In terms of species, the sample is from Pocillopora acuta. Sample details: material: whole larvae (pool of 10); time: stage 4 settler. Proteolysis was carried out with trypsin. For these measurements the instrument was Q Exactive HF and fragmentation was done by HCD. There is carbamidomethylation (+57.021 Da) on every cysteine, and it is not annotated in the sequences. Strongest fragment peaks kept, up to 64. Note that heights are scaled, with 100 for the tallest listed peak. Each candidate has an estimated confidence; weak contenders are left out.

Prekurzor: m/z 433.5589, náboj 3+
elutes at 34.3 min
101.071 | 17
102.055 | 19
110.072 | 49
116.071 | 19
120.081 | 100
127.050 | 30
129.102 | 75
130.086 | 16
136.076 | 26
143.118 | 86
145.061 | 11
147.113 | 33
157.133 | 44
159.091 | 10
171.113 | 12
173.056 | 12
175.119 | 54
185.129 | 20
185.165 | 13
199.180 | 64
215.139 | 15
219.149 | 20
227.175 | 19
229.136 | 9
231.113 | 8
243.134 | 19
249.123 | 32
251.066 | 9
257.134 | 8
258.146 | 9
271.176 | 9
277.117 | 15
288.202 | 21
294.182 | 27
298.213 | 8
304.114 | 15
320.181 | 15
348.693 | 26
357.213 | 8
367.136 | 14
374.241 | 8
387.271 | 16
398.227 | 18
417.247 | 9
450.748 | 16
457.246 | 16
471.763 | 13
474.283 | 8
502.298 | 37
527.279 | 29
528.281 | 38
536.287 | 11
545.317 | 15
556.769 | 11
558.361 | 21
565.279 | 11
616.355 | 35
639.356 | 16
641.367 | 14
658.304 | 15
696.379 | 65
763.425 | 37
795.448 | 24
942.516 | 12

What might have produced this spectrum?
GDEDKILAYFK
ID confidence: 99%
Competing matches: n/a

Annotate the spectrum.
mz,ion
102.055,imm. E
120.081,imm. F
129.102,y1-H2O
130.086,y1-NH3
136.076,imm. Y
145.061,a2
147.113,y1
173.056,b2
294.182,y2
298.213,int(ILA)
357.213,int(DKI)
457.246,y3
528.281,y4
641.367,y5
658.304,b6
Probable co-eluting peptide: LLEFVGHDVLR (3+), giving y1 175.119, b2 227.175, y2 288.202, y3 387.271, y4 502.298, y5 639.356, y6 696.379, y7 795.448, y8 942.516